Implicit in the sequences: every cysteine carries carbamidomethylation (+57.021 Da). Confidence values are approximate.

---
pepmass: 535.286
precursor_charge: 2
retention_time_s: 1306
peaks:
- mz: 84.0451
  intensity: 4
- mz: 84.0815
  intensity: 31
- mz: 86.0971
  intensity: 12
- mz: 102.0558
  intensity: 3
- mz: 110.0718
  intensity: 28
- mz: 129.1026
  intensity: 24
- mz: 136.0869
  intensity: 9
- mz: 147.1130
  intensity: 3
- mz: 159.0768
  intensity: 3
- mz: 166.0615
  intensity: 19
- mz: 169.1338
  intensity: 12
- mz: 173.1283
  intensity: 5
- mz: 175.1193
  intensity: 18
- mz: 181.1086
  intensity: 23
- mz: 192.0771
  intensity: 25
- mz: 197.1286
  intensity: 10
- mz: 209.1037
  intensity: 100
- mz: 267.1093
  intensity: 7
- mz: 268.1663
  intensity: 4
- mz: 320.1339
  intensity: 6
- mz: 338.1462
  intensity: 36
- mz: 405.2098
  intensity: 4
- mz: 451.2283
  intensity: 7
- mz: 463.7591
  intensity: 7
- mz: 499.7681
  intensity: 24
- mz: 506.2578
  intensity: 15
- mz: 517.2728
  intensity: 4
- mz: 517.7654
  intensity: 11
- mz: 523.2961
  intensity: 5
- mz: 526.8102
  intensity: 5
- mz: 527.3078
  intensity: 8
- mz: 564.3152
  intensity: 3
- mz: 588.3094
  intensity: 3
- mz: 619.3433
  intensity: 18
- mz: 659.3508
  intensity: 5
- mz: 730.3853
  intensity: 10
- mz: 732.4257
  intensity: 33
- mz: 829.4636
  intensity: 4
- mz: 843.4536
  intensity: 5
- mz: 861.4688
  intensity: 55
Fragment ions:
84.05  E-H2O immonium
86.10  L/I immonium
102.06  E immonium
110.07  H immonium
175.12  y(1)
181.11  a(2)
209.10  b(2)
267.11  HE internal
320.13  b(3)-H2O
338.15  b(3)
405.21  y(3)
451.23  b(4)
499.77  y(8)++
506.26  y(4)
564.32  b(5)
619.34  y(5)
732.43  y(6)
843.45  y(7)-H2O
861.47  y(7)
Assignment: AHELITTER
Chance of being right: 0.99
Could also be: none found
Mods: none
Molecular formula: C45H76N14O16
Theoretical neutral mass: 1068.5564 Da
Backbone bonds with an ion: 7 of 8
From protein: Protein CBFA2T3 (CBFA2T3, O75081)
Protein positions: 516-524
Organism: Homo sapiens
Order not fixed by the main ion series: T7-E8

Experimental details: Species of origin: Homo sapiens. Proteolysis was carried out with trypsin. Fragmentation was done with HCD.